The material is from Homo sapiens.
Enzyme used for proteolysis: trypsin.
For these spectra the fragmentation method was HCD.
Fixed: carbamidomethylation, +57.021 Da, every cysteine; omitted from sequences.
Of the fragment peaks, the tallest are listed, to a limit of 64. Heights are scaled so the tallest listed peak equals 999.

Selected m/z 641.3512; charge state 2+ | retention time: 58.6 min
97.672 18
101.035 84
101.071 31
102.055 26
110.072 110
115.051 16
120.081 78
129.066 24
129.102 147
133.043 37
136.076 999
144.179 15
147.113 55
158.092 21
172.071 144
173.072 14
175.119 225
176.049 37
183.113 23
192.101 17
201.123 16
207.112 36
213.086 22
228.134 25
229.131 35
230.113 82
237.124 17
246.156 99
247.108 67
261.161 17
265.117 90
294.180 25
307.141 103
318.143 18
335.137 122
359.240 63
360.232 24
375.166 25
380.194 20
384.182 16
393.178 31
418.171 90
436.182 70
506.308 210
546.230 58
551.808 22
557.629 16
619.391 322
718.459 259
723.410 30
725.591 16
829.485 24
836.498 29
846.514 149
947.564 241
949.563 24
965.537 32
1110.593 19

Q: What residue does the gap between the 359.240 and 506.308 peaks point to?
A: The spacing comes out at 147.068. That corresponds to phenylalanine (F), residue mass 147.068.

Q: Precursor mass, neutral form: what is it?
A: The m/z less the proton mass (1.00728), all multiplied by 2, is 1280.688 Da.

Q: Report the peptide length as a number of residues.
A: 11 residues long.

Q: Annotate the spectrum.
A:
175.119 y1
246.156 y2
359.240 y3
506.308 y4
619.391 y5
718.459 y6
846.514 y7
947.564 y8
101.035 b1
172.071 b2
335.137 b3
436.182 b4
158.092 y1-NH3
229.131 y2-NH3
829.485 y7-NH3
418.171 b4-H2O
546.230 b5-H2O
307.141 a3
228.134 internal QV
230.113 internal TQ
237.124 internal YT-CO
247.108 internal YT-H2O
261.161 internal IF
265.117 internal YT
375.166 internal YTQ-H2O
393.178 internal YTQ
101.071 Imm-Q
120.081 Imm-F
136.076 Imm-Y

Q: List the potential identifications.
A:
* [Carbamyl]-GAYTQVIFLAR: 0.99

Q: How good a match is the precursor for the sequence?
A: Compared with the calculated m/z (641.3511), the error amounts to +0.1 ppm.

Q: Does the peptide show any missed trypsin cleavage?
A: None were missed.

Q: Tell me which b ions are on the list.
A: b1, b2, b3 and b4.

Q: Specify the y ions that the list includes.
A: y1, y2, y3, y4, y5, y6, y7 and y8.